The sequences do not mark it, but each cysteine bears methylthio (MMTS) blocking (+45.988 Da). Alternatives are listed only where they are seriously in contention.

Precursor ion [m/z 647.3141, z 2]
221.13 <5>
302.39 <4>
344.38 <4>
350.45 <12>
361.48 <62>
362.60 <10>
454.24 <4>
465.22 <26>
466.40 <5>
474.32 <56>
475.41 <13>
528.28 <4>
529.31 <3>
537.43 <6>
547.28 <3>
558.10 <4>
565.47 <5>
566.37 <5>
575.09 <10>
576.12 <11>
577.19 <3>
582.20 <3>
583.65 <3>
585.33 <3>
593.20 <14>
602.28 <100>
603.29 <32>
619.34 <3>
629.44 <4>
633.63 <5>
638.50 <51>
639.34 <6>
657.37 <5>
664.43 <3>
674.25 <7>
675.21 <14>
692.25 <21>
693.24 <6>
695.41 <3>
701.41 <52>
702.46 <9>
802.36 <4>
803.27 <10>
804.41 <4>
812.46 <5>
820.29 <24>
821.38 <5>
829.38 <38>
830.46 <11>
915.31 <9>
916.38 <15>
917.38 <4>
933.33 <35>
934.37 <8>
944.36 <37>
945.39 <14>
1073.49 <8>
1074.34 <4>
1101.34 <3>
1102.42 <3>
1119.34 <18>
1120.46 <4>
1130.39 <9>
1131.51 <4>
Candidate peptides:
* YGEDQVQIWR [near certain]
Calculated monoisotopic mass: 1292.6149 Da | Matched intensity: 90% | Protein match: Phosphoglycerate mutase (BEMITA_LOCUS7325, A0A7S5HG58) | Protein positions: 107-116 | Observed mass: 1292.614 Da | Stretches of unproven order: none
Peak labels:
221.13 <5> b2
302.39 <4> none
344.38 <4> none
350.45 <12> none
361.48 <62> y2
362.60 <10> y2 13C
454.24 <4> none
465.22 <26> b4
466.40 <5> b4 13C
474.32 <56> y3
475.41 <13> y3 13C
528.28 <4> none
529.31 <3> none
537.43 <6> y8^2
547.28 <3> none
558.10 <4> none
565.47 <5> none
566.37 <5> none
575.09 <10> b5-18
576.12 <11> b5-17
577.19 <3> b5-17 13C
582.20 <3> none
583.65 <3> none
585.33 <3> y4-17
593.20 <14> b5
602.28 <100> y4
603.29 <32> y4 13C
619.34 <3> none
629.44 <4> none
633.63 <5> none
638.50 <51> p-18^2
639.34 <6> none
657.37 <5> none
664.43 <3> none
674.25 <7> b6-18
675.21 <14> b6-17
692.25 <21> b6
693.24 <6> b6 13C
695.41 <3> none
701.41 <52> y5
702.46 <9> y5 13C
802.36 <4> b7-18
803.27 <10> b7-17
804.41 <4> b7-17 13C
812.46 <5> y6-17
820.29 <24> b7
821.38 <5> b7 13C
829.38 <38> y6
830.46 <11> y6 13C
915.31 <9> b8-18
916.38 <15> b8-17
917.38 <4> b8-17 13C
933.33 <35> b8
934.37 <8> b8 13C
944.36 <37> y7
945.39 <14> y7 13C
1073.49 <8> y8
1074.34 <4> y8 13C
1101.34 <3> b9-18
1102.42 <3> b9-17
1119.34 <18> b9
1120.46 <4> b9 13C
1130.39 <9> y9
1131.51 <4> y9 13C

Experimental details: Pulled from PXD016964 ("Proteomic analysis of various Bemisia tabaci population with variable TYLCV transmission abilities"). Taxon: Bemisia tabaci. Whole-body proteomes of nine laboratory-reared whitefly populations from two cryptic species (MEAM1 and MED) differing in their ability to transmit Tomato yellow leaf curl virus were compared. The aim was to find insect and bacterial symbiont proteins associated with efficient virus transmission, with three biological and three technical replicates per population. Peptides were generated by digestion with trypsin. Acquisition was done on LTQ Orbitrap Velos. Fragments were measured at unit resolution, so match them within 0.5 m/z.